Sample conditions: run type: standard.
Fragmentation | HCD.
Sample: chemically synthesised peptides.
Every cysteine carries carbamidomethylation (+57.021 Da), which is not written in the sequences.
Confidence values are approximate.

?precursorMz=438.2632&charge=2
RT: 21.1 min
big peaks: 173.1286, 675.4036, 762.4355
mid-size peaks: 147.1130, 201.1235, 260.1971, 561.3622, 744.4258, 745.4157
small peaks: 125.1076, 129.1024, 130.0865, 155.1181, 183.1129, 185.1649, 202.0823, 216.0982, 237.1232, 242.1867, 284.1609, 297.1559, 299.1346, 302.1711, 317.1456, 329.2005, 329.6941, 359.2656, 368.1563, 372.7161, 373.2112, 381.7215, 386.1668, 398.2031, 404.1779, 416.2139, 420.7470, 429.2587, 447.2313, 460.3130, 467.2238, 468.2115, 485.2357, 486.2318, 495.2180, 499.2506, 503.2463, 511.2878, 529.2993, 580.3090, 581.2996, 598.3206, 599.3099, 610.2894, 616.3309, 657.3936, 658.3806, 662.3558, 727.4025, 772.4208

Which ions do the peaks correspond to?
y7 at 762.4355; y6 at 675.4036; a2 at 173.1286; b2 at 201.1235; y5 at 561.3622; y7-NH3 at 745.4157; y7-H2O at 744.4258; y1 at 147.1130; y2 at 260.1971; y4 at 460.3130; b4-H2O at 398.2031; y6-NH3 at 658.3806; b4 at 416.2139; y3 at 359.2656; precursor-H2O(2+) at 429.2587; y6-H2O at 657.3936; b6-H2O at 598.3206; y1-NH3 at 130.0865; internal NTT-H2O at 299.1346; b6 at 616.3309; b6-NH3 at 599.3099; y1-H2O at 129.1024; internal NT at 216.0982; y6-NH3(2+) at 329.6941; y7-NH3(2+) at 373.2112; y6-H2O(2+) at 329.2005; y7-H2O(2+) at 372.7161; b2-H2O at 183.1129; internal TTV-H2O at 284.1609; internal SNTT at 404.1779; internal TTV at 302.1711; internal NTT at 317.1456; internal SN at 202.0823; b5-H2O at 499.2506; b3-H2O at 297.1559; y2-H2O at 242.1867; y7(2+) at 381.7215

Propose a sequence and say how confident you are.
LSNTTVIK
How sure: very high

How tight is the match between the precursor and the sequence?
Using the theoretical m/z of 438.2635, one obtains an error of -0.6 ppm.

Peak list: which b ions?
b2, b4 and b6.

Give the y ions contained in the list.
y1, y2, y3, y4, y5, y6 and y7.